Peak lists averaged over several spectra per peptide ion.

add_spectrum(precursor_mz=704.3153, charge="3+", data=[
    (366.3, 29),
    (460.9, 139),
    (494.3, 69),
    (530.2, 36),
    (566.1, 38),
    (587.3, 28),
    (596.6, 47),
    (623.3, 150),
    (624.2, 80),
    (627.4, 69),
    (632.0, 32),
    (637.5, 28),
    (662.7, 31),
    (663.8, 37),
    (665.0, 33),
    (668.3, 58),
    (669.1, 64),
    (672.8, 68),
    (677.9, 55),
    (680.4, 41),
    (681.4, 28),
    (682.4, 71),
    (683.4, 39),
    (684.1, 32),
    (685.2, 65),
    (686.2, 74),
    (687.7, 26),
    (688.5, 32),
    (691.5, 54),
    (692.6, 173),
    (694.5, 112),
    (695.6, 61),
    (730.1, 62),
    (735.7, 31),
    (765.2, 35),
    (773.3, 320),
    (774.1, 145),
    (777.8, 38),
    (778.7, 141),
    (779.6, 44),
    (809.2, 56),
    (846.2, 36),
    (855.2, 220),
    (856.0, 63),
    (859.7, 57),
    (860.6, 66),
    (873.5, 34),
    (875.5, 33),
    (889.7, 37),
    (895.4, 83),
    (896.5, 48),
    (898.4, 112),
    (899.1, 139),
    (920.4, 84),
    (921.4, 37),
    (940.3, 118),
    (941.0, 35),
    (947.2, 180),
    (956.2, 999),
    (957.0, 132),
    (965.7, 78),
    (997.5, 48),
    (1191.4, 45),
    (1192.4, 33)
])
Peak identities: 366.3 -> y3 +PHL; 494.3 -> y5 +GA; 623.3 -> y6 +E; 694.5 -> y7 +A; 920.4 -> y9 +PE; 460.9 -> y9++; 672.8 -> y13++; 730.1 -> y14++ +N; 773.3 -> y15++ +S; 855.2 -> y16++ +Y; 898.4 -> y17++ +S; 956.2 -> y18++ +D; 566.1 -> b5; 1191.4 -> b11; 873.5 -> b17++; 947.2 -> y18-H2O++; 624.2 -> y6 13C; 695.6 -> y7 13C; 921.4 -> y9 13C; 1192.4 -> b11 13C
Interpretation: AEDSYSNVHTSPEAEGAPHL
How sure: high, 99%
Modified residues: none; Bond coverage: 11 of 19; Residues the ladder does not order: A1-E2, V8-S11, P12-E13, G16-A17, P18-L20

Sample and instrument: The specimen is from Rattus norvegicus. The fragments were produced by CID. Expect fragment mass errors of up to 0.5 m/z.